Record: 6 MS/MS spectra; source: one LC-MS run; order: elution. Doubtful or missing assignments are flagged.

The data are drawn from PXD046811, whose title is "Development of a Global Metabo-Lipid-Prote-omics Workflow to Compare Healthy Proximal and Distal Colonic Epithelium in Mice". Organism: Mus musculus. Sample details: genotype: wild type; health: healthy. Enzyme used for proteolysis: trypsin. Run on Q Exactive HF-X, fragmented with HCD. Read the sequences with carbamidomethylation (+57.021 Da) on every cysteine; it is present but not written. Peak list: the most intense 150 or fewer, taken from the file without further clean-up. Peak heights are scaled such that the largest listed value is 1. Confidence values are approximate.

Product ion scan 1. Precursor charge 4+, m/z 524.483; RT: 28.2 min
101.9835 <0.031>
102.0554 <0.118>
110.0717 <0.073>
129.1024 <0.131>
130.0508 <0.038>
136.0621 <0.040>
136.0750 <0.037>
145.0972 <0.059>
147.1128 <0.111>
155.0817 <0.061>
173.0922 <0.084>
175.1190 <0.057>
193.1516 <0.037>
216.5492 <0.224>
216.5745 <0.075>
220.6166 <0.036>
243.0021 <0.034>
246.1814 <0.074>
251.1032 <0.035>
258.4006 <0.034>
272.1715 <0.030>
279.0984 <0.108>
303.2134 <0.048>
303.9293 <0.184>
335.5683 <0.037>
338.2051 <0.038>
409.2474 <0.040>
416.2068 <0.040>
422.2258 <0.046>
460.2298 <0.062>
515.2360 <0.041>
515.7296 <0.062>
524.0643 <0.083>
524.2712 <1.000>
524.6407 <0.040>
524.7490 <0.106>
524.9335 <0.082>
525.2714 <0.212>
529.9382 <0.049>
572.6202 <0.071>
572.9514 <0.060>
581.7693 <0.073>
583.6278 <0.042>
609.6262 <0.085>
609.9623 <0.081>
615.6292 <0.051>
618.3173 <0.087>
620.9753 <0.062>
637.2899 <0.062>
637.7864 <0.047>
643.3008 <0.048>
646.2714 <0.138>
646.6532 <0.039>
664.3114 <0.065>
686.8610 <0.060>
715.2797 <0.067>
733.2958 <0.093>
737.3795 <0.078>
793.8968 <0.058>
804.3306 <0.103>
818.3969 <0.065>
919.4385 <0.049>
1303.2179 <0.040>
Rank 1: RMQN(+0.98)DSAENETAEGEEKR (prob. 0.95)
Theoretical neutral mass: 2093.8920 Da
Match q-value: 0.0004
Measured neutral mass: 2093.903 Da
Order taken from the database: R1-Q3, N4-S6, N9-E10, A12-E13, G14-E16
Peaks accounted for: [(102.0554, "imm. E"), (136.0621, "b2-17^2+"), (175.1190, "y1"), (303.2134, "y2"), (416.2068, "b3"), (460.2298, "y8^2+"), (581.7693, "y10^2+"), (618.3173, "y5"), (637.2899, "y11-18^2+"), (637.7864, "y11-18^2+ 13C"), (715.2797, "b6-18"), (733.2958, "b6"), (804.3306, "b7"), (818.3969, "y7"), (919.4385, "y8")]

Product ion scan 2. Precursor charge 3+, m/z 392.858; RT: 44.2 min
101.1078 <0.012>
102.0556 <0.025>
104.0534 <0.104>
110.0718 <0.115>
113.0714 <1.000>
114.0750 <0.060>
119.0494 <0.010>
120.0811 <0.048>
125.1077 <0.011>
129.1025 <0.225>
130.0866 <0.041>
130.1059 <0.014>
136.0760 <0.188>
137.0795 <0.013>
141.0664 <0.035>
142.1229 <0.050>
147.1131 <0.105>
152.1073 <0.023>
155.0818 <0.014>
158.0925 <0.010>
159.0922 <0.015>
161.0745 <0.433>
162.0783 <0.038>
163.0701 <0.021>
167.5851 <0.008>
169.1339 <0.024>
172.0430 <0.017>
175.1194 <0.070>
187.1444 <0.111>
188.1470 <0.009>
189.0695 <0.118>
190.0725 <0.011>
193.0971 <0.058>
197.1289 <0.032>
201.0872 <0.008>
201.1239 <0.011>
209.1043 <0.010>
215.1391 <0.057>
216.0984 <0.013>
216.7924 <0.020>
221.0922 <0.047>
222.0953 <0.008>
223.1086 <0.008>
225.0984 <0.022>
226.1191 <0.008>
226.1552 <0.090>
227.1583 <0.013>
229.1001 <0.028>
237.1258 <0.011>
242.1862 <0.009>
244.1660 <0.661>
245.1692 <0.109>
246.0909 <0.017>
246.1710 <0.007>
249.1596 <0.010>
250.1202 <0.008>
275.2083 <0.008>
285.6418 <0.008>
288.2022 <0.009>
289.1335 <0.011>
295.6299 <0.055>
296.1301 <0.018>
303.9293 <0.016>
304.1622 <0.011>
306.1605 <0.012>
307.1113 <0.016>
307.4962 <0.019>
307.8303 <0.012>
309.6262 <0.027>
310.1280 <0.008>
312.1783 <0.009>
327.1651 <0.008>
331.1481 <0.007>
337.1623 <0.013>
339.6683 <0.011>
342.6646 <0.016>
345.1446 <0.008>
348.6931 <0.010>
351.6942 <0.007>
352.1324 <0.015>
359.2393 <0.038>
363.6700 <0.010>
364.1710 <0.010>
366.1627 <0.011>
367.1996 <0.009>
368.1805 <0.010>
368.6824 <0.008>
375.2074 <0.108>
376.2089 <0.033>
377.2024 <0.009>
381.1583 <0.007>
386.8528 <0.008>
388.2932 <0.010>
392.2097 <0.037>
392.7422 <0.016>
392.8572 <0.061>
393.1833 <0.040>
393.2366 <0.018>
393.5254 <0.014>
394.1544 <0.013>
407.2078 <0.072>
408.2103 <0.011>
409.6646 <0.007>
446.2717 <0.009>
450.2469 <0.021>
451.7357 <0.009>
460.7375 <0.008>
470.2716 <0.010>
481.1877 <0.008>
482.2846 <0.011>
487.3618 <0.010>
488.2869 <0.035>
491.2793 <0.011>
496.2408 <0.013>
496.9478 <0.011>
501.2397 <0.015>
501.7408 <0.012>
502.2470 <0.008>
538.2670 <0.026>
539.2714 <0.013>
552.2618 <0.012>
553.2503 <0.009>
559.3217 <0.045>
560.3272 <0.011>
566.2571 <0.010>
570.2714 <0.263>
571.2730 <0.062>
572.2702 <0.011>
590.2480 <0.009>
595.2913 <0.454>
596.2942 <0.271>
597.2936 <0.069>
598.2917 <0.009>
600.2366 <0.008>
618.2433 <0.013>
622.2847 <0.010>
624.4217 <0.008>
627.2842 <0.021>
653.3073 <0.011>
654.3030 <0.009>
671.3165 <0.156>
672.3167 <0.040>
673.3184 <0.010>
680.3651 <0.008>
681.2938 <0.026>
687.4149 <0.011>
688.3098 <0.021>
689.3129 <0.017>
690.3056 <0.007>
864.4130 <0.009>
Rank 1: unidentified
Measured neutral mass: 1175.552 Da

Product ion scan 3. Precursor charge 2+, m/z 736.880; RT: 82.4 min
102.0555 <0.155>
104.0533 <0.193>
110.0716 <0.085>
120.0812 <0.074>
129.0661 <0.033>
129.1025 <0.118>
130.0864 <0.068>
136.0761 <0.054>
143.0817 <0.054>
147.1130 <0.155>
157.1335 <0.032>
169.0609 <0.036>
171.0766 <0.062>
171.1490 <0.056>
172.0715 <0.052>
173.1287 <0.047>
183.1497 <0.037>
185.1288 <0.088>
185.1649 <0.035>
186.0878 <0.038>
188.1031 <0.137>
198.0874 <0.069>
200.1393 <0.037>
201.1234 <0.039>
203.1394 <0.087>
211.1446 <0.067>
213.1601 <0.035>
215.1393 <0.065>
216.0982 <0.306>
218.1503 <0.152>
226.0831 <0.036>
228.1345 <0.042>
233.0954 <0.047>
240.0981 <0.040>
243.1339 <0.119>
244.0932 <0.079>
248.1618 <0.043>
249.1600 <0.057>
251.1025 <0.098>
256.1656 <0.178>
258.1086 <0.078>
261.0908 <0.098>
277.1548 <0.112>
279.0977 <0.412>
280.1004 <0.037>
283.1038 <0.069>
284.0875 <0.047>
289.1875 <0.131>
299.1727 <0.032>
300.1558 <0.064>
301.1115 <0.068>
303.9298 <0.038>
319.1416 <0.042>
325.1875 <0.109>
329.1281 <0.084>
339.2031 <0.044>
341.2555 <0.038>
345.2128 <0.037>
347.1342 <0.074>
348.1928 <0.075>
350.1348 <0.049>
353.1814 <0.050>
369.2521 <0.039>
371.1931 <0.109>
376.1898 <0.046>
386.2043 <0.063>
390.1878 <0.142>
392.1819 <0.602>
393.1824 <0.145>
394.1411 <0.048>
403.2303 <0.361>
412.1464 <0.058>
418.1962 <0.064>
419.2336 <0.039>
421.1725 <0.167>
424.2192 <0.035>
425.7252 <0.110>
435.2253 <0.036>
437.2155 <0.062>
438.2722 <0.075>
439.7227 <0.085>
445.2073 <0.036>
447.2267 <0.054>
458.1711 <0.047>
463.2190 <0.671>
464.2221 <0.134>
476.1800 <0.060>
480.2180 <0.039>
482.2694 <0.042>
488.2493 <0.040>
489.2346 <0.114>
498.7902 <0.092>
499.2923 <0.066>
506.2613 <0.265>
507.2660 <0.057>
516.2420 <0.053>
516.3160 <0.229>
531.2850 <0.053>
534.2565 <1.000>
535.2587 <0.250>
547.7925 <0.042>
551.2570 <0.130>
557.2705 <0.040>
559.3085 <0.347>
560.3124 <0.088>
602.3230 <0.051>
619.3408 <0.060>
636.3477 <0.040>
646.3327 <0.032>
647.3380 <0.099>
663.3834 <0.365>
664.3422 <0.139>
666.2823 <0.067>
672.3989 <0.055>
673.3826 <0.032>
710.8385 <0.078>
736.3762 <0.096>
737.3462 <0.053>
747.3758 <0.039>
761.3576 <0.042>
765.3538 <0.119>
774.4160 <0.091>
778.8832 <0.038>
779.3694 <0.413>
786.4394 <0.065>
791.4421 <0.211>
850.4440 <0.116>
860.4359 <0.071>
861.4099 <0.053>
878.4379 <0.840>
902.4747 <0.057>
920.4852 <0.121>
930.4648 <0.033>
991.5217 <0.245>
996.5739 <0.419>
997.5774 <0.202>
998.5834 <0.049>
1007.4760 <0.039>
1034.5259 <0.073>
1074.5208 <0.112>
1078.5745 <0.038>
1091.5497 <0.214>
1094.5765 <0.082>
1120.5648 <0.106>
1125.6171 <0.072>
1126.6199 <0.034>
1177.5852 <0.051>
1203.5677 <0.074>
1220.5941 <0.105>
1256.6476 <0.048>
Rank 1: NTMEPLNIPDVTK as its M+1 isotope (prob. 0.99)
Theoretical neutral mass: 1470.7388 Da
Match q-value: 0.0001
Measured neutral mass: 1471.745 Da (M+1 peak)
Order taken from the database: N1-T2, P5-L6, P9-V11
Peaks accounted for: [(102.0555, "imm. E"), (104.0533, "imm. M"), (129.1025, "y1-18"), (130.0864, "y1-17"), (147.1130, "y1"), (188.1031, "a2"), (198.0874, "b2-18"), (216.0982, "b2"), (248.1618, "y2"), (319.1416, "a3"), (329.1281, "b3-18"), (347.1342, "b3"), (458.1711, "b4-18"), (476.1800, "b4"), (498.7902, "y9^2+"), (499.2923, "y9^2+ 13C"), (559.3085, "y5"), (560.3124, "y5 13C"), (672.3989, "y6"), (736.3762, "p^2+"), (786.4394, "y7"), (996.5739, "y9"), (997.5774, "y9 13C"), (998.5834, "y9 13C2"), (1125.6171, "y10"), (1126.6199, "y10 13C"), (1256.6476, "y11")]

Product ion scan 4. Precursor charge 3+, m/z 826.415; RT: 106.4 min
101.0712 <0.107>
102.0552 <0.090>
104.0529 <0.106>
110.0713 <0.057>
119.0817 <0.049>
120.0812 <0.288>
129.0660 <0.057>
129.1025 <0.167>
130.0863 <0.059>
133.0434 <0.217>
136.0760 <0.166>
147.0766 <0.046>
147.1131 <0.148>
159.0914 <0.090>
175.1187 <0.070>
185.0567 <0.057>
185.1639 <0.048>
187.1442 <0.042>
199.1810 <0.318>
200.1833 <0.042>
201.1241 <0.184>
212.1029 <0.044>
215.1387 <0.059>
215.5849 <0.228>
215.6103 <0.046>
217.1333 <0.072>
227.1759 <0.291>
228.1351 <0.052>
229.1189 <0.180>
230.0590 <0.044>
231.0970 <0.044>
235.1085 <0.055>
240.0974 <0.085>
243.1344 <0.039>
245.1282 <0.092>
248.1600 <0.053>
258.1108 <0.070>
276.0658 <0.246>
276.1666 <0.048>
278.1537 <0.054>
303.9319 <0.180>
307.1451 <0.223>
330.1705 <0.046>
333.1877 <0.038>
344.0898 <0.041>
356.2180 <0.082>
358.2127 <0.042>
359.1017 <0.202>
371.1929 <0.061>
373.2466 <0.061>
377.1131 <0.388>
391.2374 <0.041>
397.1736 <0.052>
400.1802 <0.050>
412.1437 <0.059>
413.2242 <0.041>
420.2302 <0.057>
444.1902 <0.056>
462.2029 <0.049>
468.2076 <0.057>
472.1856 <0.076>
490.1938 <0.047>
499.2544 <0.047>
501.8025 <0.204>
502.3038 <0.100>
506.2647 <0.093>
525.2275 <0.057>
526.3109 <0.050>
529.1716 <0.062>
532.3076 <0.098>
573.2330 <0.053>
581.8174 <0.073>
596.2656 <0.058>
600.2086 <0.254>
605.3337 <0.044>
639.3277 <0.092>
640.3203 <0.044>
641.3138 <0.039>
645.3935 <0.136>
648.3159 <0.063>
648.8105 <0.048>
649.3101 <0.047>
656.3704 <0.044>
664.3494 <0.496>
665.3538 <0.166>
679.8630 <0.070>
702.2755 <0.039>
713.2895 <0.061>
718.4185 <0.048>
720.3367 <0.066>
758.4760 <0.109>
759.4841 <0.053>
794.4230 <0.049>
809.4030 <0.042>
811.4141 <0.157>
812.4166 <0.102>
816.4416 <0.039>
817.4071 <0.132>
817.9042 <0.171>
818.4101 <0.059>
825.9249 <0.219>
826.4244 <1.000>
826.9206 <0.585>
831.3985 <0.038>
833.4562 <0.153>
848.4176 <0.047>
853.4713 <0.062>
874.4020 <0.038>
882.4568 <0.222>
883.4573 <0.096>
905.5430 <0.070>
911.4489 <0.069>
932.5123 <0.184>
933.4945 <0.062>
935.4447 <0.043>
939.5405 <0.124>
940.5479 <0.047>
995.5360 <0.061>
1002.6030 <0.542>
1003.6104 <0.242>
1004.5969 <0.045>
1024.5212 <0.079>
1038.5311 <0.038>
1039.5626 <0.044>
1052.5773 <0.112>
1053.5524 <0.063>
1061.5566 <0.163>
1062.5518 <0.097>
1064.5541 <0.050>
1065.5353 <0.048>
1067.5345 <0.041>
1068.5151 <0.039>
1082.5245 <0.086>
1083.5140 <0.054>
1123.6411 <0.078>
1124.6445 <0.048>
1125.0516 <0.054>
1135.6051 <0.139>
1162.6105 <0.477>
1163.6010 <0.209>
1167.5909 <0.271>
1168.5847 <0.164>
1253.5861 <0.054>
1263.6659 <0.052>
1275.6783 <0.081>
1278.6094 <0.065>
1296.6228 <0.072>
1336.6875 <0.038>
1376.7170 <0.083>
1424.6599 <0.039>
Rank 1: VETENKFSFMTCPFILNAVTK as its M+1 isotope (prob. 0.98)
Theoretical neutral mass: 2475.2178 Da
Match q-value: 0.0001
Measured neutral mass: 2476.223 Da (M+1 peak)
Order taken from the database: V1-E2, E4-F7, N17-V19
Peaks accounted for: [(102.0552, "imm. E"), (104.0529, "imm. M"), (120.0812, "imm. F"), (129.1025, "y1-18"), (130.0863, "y1-17"), (133.0434, "imm. C(cam)"), (147.1131, "y1"), (201.1241, "a2"), (229.1189, "b2"), (248.1600, "y2"), (330.1705, "b3"), (358.2127, "int(PFI)"), (501.8025, "y9^2+"), (502.3038, "y9^2+ 13C"), (532.3076, "y5"), (581.8174, "y10^2+"), (645.3935, "y6"), (758.4760, "y7"), (759.4841, "y7 13C"), (831.3985, "b7-17"), (848.4176, "b7"), (905.5430, "y8"), (935.4447, "b8"), (1002.6030, "y9"), (1003.6104, "y9 13C"), (1065.5353, "y18-17^2+"), (1082.5245, "b9"), (1162.6105, "y10"), (1263.6659, "y11"), (1376.7170, "y12-18")]

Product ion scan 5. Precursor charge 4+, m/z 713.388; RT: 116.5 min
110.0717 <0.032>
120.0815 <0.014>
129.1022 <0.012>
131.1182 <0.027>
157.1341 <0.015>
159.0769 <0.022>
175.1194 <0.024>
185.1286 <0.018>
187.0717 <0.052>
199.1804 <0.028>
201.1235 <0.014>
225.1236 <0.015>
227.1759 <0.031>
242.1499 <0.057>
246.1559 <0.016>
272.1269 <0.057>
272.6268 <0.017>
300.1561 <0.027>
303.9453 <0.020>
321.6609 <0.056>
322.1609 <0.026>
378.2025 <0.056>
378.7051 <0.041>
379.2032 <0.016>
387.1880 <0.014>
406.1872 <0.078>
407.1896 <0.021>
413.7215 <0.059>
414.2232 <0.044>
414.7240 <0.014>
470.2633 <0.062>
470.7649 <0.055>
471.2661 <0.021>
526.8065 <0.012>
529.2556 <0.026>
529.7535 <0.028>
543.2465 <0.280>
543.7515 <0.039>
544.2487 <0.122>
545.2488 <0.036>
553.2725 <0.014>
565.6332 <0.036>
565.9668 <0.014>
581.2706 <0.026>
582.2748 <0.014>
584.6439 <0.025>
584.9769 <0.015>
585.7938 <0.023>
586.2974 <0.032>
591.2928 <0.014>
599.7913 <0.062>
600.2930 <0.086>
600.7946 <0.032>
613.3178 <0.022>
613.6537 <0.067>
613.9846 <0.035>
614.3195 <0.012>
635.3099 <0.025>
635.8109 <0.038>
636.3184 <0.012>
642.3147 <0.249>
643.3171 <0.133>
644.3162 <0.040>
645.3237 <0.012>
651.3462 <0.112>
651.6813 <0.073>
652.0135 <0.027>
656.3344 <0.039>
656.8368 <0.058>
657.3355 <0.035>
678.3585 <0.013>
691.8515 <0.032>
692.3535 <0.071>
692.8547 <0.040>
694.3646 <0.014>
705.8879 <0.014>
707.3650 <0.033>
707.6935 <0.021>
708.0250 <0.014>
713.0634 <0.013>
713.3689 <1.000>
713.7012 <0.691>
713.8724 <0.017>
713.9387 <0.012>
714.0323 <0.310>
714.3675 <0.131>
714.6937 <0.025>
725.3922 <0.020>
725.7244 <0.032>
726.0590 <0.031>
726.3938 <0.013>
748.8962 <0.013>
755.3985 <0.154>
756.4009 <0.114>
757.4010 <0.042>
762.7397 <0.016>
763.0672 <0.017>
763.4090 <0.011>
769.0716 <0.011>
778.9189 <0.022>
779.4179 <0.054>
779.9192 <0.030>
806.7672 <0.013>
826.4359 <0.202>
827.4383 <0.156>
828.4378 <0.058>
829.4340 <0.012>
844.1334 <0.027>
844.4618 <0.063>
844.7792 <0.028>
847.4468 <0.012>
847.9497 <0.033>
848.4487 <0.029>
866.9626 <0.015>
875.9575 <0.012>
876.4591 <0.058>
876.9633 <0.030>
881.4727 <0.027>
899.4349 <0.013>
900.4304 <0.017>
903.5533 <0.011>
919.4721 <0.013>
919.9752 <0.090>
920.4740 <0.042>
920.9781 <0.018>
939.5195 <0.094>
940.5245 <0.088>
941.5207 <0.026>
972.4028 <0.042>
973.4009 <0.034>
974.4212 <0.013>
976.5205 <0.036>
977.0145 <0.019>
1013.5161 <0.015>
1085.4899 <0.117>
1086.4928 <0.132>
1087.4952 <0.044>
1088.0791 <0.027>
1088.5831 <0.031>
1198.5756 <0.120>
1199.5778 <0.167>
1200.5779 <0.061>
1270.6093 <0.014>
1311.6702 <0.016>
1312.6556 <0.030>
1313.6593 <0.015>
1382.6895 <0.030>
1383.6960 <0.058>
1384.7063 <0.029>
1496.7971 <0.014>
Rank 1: none found
Measured neutral mass: 2849.523 Da

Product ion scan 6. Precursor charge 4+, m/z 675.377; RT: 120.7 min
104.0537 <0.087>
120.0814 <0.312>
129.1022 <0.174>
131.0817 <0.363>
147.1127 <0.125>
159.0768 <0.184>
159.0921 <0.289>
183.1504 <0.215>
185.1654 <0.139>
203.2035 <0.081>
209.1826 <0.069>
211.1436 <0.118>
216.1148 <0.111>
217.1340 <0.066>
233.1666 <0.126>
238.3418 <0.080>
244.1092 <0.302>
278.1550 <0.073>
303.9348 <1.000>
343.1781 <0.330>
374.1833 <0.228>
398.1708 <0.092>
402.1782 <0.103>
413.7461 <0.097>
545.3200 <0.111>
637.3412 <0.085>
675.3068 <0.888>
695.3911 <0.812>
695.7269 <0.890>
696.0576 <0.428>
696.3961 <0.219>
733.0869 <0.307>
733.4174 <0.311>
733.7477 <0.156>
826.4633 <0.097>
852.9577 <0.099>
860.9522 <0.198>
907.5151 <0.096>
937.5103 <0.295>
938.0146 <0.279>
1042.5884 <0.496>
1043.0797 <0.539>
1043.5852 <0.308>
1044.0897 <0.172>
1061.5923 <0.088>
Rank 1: SAGWVIPIGLLFCKLSEPRSPLEK as its M+1 isotope (prob. 0.90)
Theoretical neutral mass: 2696.4724 Da
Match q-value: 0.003
Measured neutral mass: 2697.479 Da (M+1 peak)
Order taken from the database: S1-A2, G3-W4, P7-I8, G9-E17, P18-E23
Peaks accounted for: [(120.0814, "imm. F"), (129.1022, "y1-18"), (131.0817, "a2"), (147.1127, "y1"), (159.0768, "b2"), (159.0921, "imm. W"), (183.1504, "int(IP-28)"), (211.1436, "int(IP)"), (216.1148, "int(GW-28)"), (244.1092, "int(GW)"), (278.1550, "y5-18^2+"), (343.1781, "int(GWV)"), (374.1833, "a4"), (402.1782, "b4"), (413.7461, "y7^2+"), (695.3911, "y18^3+"), (695.7269, "y18^3+ 13C"), (696.0576, "y18^3+ 13C2"), (696.3961, "y18^3+ 13C3"), (733.0869, "y19^3+"), (733.4174, "y19^3+ 13C"), (733.7477, "y19^3+ 13C2"), (937.5103, "y16^2+"), (938.0146, "y16^2+ 13C"), (1042.5884, "y18^2+")]